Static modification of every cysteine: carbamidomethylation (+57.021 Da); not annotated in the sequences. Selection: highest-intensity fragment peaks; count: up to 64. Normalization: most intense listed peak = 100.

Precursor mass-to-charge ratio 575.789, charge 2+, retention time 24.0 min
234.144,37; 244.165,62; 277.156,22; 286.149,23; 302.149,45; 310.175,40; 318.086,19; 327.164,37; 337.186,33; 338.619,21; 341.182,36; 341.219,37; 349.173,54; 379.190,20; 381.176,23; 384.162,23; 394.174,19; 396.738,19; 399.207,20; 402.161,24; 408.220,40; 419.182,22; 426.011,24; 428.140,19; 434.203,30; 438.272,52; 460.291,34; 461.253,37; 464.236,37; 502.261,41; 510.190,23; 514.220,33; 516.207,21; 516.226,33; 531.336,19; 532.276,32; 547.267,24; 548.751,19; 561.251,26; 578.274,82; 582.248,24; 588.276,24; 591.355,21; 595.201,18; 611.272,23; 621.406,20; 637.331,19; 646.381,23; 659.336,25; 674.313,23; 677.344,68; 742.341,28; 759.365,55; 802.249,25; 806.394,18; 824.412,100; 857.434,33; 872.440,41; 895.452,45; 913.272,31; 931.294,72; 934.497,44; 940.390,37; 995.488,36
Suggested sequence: GPTAFVNESTK 99%
Elemental formula: C50H79N13O18
Bond coverage: 5 of 10
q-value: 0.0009
Precursor neutral mass: 1149.563 Da
Stretches of unproven order: G1-T3, E8-K11
Fragment matches: 464.24 y(4), 578.27 y(5), 677.34 y(6), 824.41 y(7), 895.45 y(8), 327.16 b(4), 561.25 y(5)-NH3, 659.34 y(6)-H2O, 806.39 y(7)-H2O

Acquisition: Taxon: Arabidopsis thaliana. Protease for the digest: trypsin. Tandem mass spectra were obtained on maXis.